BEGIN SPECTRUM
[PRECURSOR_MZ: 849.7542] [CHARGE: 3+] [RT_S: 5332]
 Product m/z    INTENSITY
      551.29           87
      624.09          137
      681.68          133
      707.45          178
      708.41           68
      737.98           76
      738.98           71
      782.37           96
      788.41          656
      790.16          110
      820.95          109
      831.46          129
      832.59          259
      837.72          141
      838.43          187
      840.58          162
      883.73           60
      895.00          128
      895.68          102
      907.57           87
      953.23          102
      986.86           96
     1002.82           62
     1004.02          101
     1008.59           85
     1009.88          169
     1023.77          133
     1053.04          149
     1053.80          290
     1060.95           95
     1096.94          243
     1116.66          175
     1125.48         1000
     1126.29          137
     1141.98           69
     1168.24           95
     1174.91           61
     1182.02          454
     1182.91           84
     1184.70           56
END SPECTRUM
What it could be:
1. GQLGSSNDWQLDPTELASKFTPR [fairly high]
Modified residues: none; Share of listed intensity explained: 47%
Assigned peaks: y20++ (1125.48), y21+++ (788.41), y21++ (1182.02), y19++ (1096.94), y17++ (1009.88), y18++ (1053.04), y11++ (624.09), y12++ (681.68), y15++ (895.00), y13++ (737.98)

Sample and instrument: Protease for the digest: trypsin. Fragments were measured at unit resolution, so match them within 0.5 m/z.